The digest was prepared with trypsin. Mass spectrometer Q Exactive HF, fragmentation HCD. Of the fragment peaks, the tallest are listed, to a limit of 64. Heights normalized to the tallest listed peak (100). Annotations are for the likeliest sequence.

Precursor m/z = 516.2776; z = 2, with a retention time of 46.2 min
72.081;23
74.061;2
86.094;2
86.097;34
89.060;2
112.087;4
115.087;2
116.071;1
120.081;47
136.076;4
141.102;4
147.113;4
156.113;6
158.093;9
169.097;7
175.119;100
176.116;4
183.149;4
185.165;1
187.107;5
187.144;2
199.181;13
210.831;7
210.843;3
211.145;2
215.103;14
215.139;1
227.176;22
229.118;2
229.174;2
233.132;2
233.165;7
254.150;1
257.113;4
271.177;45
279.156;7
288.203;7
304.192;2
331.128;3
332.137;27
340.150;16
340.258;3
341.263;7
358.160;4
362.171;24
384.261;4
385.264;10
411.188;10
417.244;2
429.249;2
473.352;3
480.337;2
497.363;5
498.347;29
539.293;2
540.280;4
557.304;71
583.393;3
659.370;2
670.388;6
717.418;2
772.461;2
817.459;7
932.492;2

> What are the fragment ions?
175.12 → y1+
557.30 → y5+
279.16 → y5++
670.39 → y6+
817.46 → y7+
932.49 → y8+
215.10 → b2+
362.17 → b3+
158.09 → y1-NH3+
539.29 → y5-H2O+
540.28 → y5-NH3+
187.11 → a2+
183.15 → internal IP-CO
211.15 → internal IP
72.08 → V immonium
86.10 → L/I immonium
112.09 → R-NH3 immonium
120.08 → F immonium

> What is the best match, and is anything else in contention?
VDFIPIGDR, probability 98%

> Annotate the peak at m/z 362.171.
Ion b3+ is the peak at m/z 362.171: the first 3 residues (VDF), charge 1+.

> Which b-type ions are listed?
b2 and b3.

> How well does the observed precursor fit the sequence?
The m/z calculates to 516.2796, so the error is -4.0 ppm.

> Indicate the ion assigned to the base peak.
m/z 175.119 is assigned as y1+, that is, the last residue (R), charge 1+.